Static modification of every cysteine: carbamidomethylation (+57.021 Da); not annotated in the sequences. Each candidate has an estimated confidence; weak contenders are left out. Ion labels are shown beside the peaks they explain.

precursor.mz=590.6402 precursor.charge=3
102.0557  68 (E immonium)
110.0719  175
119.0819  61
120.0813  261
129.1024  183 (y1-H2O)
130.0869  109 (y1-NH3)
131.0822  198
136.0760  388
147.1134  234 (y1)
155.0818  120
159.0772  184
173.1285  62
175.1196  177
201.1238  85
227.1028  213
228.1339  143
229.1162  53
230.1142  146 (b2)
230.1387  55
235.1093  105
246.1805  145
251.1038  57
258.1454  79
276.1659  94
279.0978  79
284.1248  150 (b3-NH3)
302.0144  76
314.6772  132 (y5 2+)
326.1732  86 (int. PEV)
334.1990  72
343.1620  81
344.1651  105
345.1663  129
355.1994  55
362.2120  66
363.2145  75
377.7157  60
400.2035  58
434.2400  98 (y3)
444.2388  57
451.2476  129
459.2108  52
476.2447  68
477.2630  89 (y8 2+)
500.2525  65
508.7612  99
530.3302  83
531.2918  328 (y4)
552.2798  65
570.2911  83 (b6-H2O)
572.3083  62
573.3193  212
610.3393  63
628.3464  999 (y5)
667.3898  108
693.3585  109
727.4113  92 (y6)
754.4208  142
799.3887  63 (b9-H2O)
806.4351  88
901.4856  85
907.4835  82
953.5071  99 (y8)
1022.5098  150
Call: TQASTVATGPEVPPPW[Trp->Kynurenin]K
ID confidence: 0.40
Alternatives: something unlisted, probability 0.60

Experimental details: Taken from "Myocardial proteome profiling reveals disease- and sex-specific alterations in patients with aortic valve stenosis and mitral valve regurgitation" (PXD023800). Source species: Homo sapiens. Cleavage enzyme: trypsin. Precursors were fragmented using HCD.